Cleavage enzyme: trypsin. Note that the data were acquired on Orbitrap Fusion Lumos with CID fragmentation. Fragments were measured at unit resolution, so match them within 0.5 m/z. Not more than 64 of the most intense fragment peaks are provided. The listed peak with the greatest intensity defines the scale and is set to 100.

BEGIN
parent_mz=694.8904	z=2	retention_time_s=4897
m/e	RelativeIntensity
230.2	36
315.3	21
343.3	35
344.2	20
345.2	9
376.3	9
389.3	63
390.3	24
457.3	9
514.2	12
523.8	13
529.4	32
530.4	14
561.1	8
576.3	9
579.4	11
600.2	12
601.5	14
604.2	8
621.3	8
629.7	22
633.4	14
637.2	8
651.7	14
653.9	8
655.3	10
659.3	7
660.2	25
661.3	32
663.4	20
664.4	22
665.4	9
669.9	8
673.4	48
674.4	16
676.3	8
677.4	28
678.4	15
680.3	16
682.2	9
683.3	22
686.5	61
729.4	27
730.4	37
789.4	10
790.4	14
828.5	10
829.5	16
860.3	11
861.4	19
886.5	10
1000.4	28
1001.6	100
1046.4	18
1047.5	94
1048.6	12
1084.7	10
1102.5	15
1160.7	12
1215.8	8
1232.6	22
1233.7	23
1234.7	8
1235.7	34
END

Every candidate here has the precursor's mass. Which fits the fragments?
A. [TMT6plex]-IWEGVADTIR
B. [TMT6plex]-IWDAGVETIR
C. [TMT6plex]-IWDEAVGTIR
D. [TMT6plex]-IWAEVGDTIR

D
Totals of matched b and y ions: 8 for A, 8 for B, 7 for C and 13 for D.

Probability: 0.99
Ions assigned:
389.3	y3
789.4	y7
860.3	y8
1046.4	y9
523.8	y9++
343.3	b1
529.4	b2
729.4	b4
828.5	b5
1000.4	b7
315.3	a1
530.4	b2 13C